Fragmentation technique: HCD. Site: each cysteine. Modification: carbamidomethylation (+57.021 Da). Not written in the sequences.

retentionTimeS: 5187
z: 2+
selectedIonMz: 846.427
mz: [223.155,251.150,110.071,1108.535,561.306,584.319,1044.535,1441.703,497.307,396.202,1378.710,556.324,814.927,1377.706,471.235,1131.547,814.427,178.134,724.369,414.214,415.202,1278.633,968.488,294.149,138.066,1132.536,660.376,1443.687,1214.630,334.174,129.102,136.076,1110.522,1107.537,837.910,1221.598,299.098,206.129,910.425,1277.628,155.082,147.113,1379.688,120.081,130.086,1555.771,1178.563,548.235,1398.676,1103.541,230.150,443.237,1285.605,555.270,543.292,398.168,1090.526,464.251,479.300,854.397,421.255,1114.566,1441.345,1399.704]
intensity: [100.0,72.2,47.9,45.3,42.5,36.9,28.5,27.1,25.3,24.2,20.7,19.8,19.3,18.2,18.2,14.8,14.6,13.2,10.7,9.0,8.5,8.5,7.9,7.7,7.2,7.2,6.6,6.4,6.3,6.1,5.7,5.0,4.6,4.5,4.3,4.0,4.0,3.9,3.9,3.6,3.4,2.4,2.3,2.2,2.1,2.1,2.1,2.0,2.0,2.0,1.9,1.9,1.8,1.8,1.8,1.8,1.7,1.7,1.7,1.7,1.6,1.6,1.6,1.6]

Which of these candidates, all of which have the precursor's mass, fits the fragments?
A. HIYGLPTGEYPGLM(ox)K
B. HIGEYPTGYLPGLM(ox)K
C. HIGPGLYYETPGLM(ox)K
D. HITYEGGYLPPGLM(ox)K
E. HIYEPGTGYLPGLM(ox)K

Final answer: A, HIYGLPTGEYPGLM(ox)K.

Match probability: 99%
Fragment assignments:
110.071,Imm-H
129.102,y1-18
130.086,y1-17
136.076,Imm-Y
147.113,y1
155.082,int PG
223.155,a2
230.150,y2-64
251.150,b2
294.149,y2
334.174,int IYG
396.202,b3-18
414.214,b3
415.202,int PGLM(ox)
443.237,a4
464.251,y4
471.235,b4
497.307,y5-64
548.235,int PTGEY
556.324,a5
561.306,y5
584.319,b5
724.369,y6
814.427,precursor-64(2+)
814.927,precursor-64(2+) iso1
837.910,precursor-17(2+)
910.425,y8
968.488,b9
1044.535,y10-64
1090.526,y10-18
1108.535,y10
1131.547,b10
1278.633,y12
1377.706,y13-64
1378.710,y13-64 iso1
1441.703,y13